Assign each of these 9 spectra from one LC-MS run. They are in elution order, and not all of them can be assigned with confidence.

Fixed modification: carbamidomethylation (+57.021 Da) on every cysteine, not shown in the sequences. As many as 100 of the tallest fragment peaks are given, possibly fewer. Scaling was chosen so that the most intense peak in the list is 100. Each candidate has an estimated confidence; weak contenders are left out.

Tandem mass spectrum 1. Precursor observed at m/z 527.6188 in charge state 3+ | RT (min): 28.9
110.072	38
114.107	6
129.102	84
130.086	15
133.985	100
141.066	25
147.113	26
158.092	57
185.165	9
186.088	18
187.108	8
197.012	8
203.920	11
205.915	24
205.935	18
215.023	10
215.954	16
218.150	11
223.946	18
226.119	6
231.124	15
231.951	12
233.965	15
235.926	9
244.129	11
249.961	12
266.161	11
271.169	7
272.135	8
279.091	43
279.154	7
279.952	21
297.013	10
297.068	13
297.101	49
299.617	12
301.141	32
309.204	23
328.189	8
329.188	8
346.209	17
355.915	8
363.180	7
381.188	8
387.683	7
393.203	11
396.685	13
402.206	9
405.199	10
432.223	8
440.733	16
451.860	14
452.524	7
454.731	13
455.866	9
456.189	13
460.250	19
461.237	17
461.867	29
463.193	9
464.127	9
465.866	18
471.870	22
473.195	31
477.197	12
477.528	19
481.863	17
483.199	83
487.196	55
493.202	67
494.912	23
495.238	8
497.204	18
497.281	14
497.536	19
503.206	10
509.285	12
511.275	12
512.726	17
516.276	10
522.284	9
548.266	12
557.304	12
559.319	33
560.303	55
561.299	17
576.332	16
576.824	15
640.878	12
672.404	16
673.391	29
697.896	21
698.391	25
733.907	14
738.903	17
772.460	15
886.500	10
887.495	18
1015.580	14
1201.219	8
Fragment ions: y1+ at 147.113, y2+ at 218.150, y3+ at 346.209, y4+ at 461.237, y4++ at 231.124, y5+ at 560.303, y6+ at 673.391, y7+ at 772.460, y8+ at 887.495, y9+ at 1015.580, y10++ at 576.824, y11++ at 640.878, y12++ at 698.391, y13++ at 733.907, b2+ at 186.088, b7++ at 405.199, b8++ at 454.731, b9++ at 511.275, y1-H2O+ at 129.102, y1-NH3+ at 130.086, y3-NH3+ at 329.188, b5-H2O+ at 548.266, b7-NH3++ at 396.685, a2+ at 158.092, int(DVI) at 328.189, int(DKH) at 381.188, int(DKHK) at 509.285, imm. H at 110.072
Candidates, best first: {"NADKHKDVIVN(+0.98)QAK": "good, 95%"}
Calculated mass: 1579.8318 Da | Cleavages seen: 13 of 13 | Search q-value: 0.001 | Source protein: Echinoderm microtubule-associated protein-like 4 (Eml4, Q3UMY5) | Protein positions: 211-224 | Stretches of unproven order: none

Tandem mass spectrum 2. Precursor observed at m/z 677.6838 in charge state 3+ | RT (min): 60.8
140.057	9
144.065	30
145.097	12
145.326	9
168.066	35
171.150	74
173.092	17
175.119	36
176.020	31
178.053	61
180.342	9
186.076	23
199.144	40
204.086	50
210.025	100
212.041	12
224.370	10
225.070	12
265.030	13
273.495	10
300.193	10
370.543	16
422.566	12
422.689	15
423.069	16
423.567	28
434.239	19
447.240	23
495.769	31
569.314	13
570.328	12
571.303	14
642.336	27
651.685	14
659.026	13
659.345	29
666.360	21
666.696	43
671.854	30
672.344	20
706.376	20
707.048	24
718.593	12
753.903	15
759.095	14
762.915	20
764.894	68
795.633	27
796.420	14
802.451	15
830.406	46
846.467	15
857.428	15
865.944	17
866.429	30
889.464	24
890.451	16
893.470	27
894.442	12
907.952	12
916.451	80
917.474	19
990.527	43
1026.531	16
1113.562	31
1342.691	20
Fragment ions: y1+ at 175.119, y7+ at 802.451, y8+ at 889.464, y9+ at 1026.531, y10+ at 1113.562, y12+ at 1342.691, y14++ at 764.894, y15++ at 830.406, y16++ at 865.944, y17++ at 916.451, b2+ at 199.144, b3+ at 300.193, b9+ at 917.474, y16-NH3++ at 857.428, y17-NH3++ at 907.952, a2+ at 171.150
Candidates, best first: {"VVTAMSVTQSHSGIAEKER picked at isotope +1": "firm, 99%"}
Calculated mass: 2029.0262 Da | Cleavages seen: 10 of 18 | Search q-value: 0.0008 | Source protein: Protein aurora borealis (Bora, Q8BS90) | Protein positions: 361-379 | Stretches of unproven order: S6-V7, T8-Q9, G13-E18

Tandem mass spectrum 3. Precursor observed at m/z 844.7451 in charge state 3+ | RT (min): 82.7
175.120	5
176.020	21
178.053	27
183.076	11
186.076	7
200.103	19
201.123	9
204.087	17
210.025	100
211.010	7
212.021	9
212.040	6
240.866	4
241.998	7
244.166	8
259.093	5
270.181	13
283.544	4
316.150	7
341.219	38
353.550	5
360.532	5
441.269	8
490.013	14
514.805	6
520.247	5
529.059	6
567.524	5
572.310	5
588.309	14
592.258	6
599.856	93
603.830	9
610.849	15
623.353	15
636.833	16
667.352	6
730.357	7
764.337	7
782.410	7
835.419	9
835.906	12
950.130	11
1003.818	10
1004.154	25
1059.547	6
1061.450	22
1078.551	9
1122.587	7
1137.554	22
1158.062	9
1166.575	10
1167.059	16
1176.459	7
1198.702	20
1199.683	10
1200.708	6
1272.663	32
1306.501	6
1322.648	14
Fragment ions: y8+ at 782.410, y11+ at 1078.551, y12++ at 588.309, y13+ at 1272.663, y13++ at 636.833, y23++ at 1166.575, b2+ at 200.103, y23-NH3++ at 1158.062, b2-NH3+ at 183.076
Candidates, best first: {"AQSQDATTFAHTPPPAQTATASGFK picked at isotope +1": "tentative, 60%"}

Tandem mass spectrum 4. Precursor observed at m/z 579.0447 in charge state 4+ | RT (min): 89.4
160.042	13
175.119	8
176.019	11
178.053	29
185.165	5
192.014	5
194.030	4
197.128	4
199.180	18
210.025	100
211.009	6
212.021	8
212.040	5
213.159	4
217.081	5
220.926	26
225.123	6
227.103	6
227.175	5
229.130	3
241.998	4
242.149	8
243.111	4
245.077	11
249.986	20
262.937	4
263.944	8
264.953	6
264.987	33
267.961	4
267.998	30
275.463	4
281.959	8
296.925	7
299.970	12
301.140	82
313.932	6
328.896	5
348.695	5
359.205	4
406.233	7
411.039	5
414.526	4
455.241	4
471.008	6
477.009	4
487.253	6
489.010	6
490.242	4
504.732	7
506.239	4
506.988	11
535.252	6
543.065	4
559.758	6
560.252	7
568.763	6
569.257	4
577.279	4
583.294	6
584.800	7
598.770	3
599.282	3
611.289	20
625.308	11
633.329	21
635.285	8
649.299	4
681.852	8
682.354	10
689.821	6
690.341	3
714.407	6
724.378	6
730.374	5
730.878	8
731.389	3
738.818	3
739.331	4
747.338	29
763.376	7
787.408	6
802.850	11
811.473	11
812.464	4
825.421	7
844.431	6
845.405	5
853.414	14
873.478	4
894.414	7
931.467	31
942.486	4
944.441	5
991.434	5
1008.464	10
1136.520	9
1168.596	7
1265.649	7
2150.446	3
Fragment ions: y1+ at 175.119, y5+ at 714.407, y6++ at 406.233, y7+ at 942.486, y9+ at 1168.596, y9++ at 584.800, y10+ at 1265.649, y10++ at 633.329, y11++ at 681.852, y12++ at 730.374, y12+++ at 487.253, b6+ at 611.289, b7+ at 724.378, b8+ at 853.414, a6+ at 583.294, a8+ at 825.421, y11++ isotope at 682.354, y12++ isotope at 730.878
Candidates, best first: {"GGRPNEIEPPPPEMPPWQKR picked at isotope +1": "good, 90%"}
Calculated mass: 2311.1532 Da | Cleavages seen: 10 of 19 | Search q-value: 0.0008 | Stretches of unproven order: G1-E6, P12-E13, P16-K19

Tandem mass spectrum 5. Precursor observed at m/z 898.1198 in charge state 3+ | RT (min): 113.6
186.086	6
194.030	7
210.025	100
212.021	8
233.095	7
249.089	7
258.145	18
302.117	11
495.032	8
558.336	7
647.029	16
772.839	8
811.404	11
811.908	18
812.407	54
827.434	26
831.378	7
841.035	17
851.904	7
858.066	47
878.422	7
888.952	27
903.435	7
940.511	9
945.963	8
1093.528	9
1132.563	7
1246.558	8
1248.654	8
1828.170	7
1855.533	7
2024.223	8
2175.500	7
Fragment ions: y6+ at 558.336, y9+ at 827.434, y10+ at 940.511, y13+ at 1248.654, y19++ at 888.952, y20++ at 945.963, y23++ at 1132.563, b3+ at 258.145
Candidates, best first: {"SGLLGQMNNPSTSGVNGHLPGDALAAGR picked at isotope +1": "good, 85%"}
Calculated mass: 2690.3195 Da | Cleavages seen: 8 of 27 | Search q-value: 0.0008 | Source protein: Mediator of RNA polymerase II transcription subunit 4 (Med4, Q9CQA5) | Protein positions: 184-211 | Stretches of unproven order: S1-L3, L4-G5, Q6-N8, P10-V15, N16-H18, P20-D22, A23-R28

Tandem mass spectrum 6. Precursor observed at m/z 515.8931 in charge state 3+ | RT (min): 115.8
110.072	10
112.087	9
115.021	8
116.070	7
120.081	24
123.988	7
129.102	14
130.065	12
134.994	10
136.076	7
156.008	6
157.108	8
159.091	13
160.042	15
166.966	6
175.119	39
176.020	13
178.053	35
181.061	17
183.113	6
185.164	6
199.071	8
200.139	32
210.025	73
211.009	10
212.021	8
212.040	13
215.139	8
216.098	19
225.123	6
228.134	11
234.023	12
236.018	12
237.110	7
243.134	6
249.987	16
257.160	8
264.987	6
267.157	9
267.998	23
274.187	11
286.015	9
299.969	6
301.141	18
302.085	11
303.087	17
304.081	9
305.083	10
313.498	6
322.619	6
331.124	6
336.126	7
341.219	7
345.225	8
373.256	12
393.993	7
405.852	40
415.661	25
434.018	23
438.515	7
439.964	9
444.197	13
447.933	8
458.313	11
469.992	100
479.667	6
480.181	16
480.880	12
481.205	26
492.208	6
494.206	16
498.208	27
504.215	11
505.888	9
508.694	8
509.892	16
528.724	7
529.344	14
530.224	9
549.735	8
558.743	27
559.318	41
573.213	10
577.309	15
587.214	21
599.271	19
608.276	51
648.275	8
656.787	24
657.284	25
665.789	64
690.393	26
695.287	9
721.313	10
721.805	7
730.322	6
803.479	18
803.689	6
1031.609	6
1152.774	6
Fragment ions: y1+ at 175.119, y2+ at 274.187, y3+ at 373.256, y5+ at 559.318, y9++ at 558.743, y10++ at 608.276, y10+++ at 405.852, y11++ at 665.789, y11+++ at 444.197, b2+ at 216.098, b3+ at 331.124, y1-H2O+ at 157.108, y2-NH3+ at 257.160, y9-H2O++ at 549.735, y10-H2O++ at 599.271, y11-H2O++ at 656.787, y12-NH3++ at 721.313, b2-NH3+ at 199.071, prec-H2O+++ at 509.892, imm. R-NH3 at 112.087, imm. F at 120.081, imm. W at 159.091, y11-H2O++ isotope at 657.284
Candidates, best first: {"SQDVGFWEGEVVR plus a calcium ion in place of two protons (+37.947 Da), site not determined": "good, 90%"}
Source protein: LIM domain and actin-binding protein 1 (Lima1, Q9ERG0) | Protein positions: 720-732

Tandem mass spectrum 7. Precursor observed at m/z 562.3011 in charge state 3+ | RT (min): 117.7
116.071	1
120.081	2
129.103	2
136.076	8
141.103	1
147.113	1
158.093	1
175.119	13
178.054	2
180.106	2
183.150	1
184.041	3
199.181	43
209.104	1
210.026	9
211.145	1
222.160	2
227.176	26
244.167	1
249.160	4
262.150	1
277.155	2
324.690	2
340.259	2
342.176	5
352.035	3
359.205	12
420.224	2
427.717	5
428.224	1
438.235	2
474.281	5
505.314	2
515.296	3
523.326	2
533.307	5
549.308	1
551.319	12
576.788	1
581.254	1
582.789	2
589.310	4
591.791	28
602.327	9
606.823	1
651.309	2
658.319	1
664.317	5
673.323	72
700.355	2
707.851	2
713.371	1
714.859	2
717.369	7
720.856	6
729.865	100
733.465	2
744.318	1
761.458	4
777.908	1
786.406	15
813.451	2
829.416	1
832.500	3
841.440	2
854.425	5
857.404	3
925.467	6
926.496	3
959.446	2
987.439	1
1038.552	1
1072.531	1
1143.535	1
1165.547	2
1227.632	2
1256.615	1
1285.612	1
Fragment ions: y1+ at 175.119, y2+ at 262.150, y12++ at 673.323, y13++ at 729.865, y14++ at 786.406, b2+ at 227.176, b3+ at 340.259, y1-NH3+ at 158.093, y12-H2O++ at 664.317, y13-H2O++ at 720.856, a2+ at 199.181, int(LP-CO) at 183.150, int(LP) at 211.145, imm. F at 120.081
Candidates, best first: {"LLLPLDSQSSTVFSR with a sodium ion in place of a proton (+21.982 Da); the site is not settled": "tentative, 40%"}

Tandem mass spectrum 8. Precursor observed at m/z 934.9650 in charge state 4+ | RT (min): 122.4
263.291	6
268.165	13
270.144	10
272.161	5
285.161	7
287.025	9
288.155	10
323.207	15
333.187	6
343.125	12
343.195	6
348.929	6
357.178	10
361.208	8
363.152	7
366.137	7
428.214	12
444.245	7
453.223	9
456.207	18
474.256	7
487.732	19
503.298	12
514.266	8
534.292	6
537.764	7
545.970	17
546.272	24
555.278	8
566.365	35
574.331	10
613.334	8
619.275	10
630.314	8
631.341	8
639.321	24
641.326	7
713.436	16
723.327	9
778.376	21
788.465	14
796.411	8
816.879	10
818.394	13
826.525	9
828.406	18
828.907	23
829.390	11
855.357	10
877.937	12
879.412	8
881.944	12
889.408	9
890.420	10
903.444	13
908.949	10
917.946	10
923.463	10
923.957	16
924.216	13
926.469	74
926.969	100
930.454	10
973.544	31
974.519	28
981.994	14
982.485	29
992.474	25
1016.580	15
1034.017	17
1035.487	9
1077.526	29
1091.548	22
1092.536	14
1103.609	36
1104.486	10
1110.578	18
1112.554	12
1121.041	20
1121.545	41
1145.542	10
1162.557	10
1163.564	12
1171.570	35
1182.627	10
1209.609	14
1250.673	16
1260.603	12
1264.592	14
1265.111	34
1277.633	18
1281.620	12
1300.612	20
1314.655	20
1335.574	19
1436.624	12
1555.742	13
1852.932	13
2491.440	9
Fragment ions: y3+ at 361.208, y9+ at 974.519, y11+ at 1182.627, y14+ at 1555.742, y14++ at 778.376, y15++ at 828.907, y17+ at 1852.932, y17++ at 926.969, y21++ at 1121.545, y24++ at 1265.111, y25++ at 1314.655, b7+ at 723.327, b9+ at 923.463, y3-H2O+ at 343.195, y18-H2O++ at 981.994, y18-NH3++ at 982.485, y21-H2O++ at 1112.554, y22-NH3++ at 1163.564, b4-NH3+ at 343.125, b5-NH3+ at 456.207, b6-NH3+ at 619.275, b8-H2O+ at 818.394, b10-H2O+ at 992.474, b11-H2O+ at 1091.548, b11-NH3+ at 1092.536, b13-H2O+ at 1277.633, prec-H2O++++ at 930.454, int(PAT) at 270.144, int(SLS) at 288.155, int(TSSS) at 363.152, int(N(+0.98)TKV) at 444.245
Candidates, best first: {"QSSGLYSLSSVVSVTSSSQPVTCNVAHPATN(+0.98)TKVDK": "tentative, 45%", "QSSGLYSLSSVVSVTSSSQPVTCN(+0.98)VAHPATNTKVDK": "speculative, 30%"}
Positional isomers that this scan does not fully resolve.

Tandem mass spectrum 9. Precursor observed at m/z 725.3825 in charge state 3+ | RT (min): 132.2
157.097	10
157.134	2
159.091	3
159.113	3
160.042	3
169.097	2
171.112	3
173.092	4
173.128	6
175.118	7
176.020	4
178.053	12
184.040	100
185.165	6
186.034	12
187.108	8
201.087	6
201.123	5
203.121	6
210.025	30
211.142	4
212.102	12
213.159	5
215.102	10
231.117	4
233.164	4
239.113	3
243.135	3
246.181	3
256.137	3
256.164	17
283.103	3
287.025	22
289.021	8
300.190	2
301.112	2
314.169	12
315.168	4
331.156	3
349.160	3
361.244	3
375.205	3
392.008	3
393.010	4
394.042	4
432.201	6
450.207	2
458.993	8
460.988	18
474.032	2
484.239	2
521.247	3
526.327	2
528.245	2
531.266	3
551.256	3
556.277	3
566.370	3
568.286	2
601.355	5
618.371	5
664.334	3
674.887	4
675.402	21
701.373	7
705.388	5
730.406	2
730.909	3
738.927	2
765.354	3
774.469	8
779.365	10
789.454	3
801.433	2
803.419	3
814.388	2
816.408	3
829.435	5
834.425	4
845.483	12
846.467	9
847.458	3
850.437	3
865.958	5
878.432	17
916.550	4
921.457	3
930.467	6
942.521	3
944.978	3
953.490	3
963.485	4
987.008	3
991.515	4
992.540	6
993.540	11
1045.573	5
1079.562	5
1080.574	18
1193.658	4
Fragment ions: y1+ at 175.118, y7+ at 705.388, y8+ at 834.425, y9+ at 963.485, y14++ at 801.433, y15++ at 865.958, y16++ at 930.467, y17++ at 987.008, b2+ at 201.087, b3+ at 314.169, y8-H2O+ at 816.408, y16-H2O++ at 921.457, b9-H2O+ at 1079.562, a2+ at 173.092, b9-H2O+ isotope at 1080.574
Candidates, best first: {"AELEELRQQLEESSAALTR picked at isotope +1": "fair, 80%"}

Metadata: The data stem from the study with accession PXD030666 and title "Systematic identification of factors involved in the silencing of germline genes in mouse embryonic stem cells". Taxonomy: Mus musculus. The study seeks factors that silence germline genes in mouse embryonic stem cells, using a genome-wide CRISPR knockout screen with a Dazl-GFP reporter. For proteomics, endogenous USP7 was immunoprecipitated from wild-type and Usp7-knockout embryonic stem cells in three independent experiments. The knockout cells serve as the negative control for identifying USP7 interactors. Proteolysis: trypsin. Measured on Q Exactive Plus.